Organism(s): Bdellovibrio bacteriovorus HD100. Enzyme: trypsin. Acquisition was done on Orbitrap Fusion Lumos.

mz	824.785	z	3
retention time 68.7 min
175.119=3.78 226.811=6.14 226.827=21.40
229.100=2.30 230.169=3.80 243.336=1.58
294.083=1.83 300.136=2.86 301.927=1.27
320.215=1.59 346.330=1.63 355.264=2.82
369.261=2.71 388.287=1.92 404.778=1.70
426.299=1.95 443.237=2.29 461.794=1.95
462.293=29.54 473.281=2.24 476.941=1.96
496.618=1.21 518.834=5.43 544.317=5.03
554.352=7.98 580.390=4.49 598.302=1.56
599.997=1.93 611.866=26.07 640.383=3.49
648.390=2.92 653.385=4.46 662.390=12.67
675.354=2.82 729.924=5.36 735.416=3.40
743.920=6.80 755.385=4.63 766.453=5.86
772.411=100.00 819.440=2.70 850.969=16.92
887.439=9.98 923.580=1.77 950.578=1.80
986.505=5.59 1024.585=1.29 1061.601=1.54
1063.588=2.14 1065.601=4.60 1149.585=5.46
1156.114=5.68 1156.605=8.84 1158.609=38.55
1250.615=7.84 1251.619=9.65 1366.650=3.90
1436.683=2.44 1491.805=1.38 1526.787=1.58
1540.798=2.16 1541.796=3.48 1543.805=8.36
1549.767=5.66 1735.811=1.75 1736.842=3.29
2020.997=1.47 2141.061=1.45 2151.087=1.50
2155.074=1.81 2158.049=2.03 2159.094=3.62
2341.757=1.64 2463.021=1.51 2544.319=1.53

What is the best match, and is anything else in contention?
{"(+304.21)-K(+304.21)ADLADTYVDPMAAQVR": 0.99}

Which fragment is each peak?
175.119 y1
229.100 internal PM
300.136 internal PMA
369.261 b1(2+)
404.778 b2(2+)
462.293 b3(2+)
473.281 y4
518.834 b4(2+)
544.317 y5
554.352 b5(2+)
598.302 internal PMAAQV
611.866 b6(2+)
653.385 b7-H2O(2+)
662.390 b7(2+)
675.354 y6
743.920 b8(2+)
755.385 y7-NH3
772.411 y7
850.969 b10(2+)
887.439 y8
923.580 b3
986.505 y9
1250.615 y11
1251.619 y11 isotope
1436.683 y13
1549.767 y14
1735.811 y16

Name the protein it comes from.
THIF family protein (Bd2354, Q6MKN4), residues 168 to 184.